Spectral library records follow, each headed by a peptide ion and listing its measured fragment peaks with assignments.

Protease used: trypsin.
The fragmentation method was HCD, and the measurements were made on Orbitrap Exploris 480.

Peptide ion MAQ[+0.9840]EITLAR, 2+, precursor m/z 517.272
130.068: 18.6
160.543: 13.2
175.089: 100.0 a2
175.117: 20.3 y1
203.084: 43.8 b2
231.486: 15.1
246.154: 25.6 y2
249.091: 16.0
262.274: 15.0
270.301: 14.5
287.189: 21.4 y5(2+)
299.503: 14.4
332.124: 19.4 b3
383.722: 15.0
460.284: 67.4 y4
573.370: 55.0 y5
632.452: 15.2
702.409: 58.1 y6
831.459: 78.7 y7
902.487: 58.3 y8
Posterior probability: 0.99